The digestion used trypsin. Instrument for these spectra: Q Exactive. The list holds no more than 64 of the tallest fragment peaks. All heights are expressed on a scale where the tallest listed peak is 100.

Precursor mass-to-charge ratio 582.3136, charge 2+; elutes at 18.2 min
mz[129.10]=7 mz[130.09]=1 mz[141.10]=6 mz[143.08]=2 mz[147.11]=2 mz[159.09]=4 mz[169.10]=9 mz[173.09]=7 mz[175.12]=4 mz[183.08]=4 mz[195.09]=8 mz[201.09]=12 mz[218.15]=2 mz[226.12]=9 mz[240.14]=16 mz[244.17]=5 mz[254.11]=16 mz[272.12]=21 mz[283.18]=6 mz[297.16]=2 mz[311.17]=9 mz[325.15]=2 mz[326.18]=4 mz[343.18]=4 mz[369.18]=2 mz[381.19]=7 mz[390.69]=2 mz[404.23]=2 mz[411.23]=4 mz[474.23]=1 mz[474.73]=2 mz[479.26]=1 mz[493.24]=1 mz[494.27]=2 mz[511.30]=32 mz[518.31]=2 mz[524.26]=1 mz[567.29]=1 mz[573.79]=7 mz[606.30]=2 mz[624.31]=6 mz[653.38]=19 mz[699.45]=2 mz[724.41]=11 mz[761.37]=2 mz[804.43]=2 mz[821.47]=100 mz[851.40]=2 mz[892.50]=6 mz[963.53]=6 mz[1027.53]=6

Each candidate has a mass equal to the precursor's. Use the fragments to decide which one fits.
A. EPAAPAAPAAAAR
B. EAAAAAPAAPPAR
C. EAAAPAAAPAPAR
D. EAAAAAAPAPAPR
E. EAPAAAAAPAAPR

Candidate C: EAAAPAAAPAPAR. The b and y ion matches total 2 for A, 8 for B, 10 for C, 8 for D and 7 for E.

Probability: 0.99
Peak labels: 141.10 int AP-CO; 143.08 int AA; 169.10 int AP; 173.09 a2; 175.12 y1; 183.08 b2-H2O; 201.09 b2; 240.14 int AAP; 254.11 b3-H2O; 272.12 b3; 311.17 int AAAP; 325.15 b4-H2O; 326.18 y3-NH3; 411.23 y9++; 479.26 int PAAAPA; 493.24 b6-H2O; 494.27 y5-NH3; 511.30 y5; 573.79 p-NH3++; 653.38 y7; 724.41 y8; 804.43 y9-NH3; 821.47 y9; 892.50 y10; 963.53 y11